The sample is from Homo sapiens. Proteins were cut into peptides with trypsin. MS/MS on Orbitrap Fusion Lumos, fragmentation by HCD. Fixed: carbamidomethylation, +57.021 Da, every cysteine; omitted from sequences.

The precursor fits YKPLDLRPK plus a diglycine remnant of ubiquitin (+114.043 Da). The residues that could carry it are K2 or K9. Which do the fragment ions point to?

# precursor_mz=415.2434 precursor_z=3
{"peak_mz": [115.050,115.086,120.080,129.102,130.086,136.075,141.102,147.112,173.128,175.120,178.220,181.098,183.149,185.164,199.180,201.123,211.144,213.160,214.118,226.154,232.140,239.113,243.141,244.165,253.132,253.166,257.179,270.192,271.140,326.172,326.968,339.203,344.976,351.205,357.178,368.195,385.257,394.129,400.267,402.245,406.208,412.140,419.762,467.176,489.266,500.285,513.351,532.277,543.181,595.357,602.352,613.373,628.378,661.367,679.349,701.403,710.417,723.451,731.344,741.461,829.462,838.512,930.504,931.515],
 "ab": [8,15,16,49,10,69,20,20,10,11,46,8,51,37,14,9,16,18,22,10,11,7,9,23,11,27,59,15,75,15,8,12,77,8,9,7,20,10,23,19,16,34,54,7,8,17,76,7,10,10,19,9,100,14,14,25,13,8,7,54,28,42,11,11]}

With the modification at K2, the peptide reads YK(gg)PLDLRPK. The site that agrees with y4++ at 257.179, y4 at 513.351 and y5 at 628.378 is K2 and not K9.

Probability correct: 99%
Fragment ions:
129.102,y1-H2O
130.086,y1-NH3
136.075,immonium Y
147.112,y1
226.154,y2-H2O
244.165,y2
257.179,y4++
326.172,int. PLD
400.267,y3
406.208,b2
419.762,y7++
513.351,y4
595.357,int. PLDLR
628.378,y5
723.451,y6-H2O
741.461,y6
838.512,y7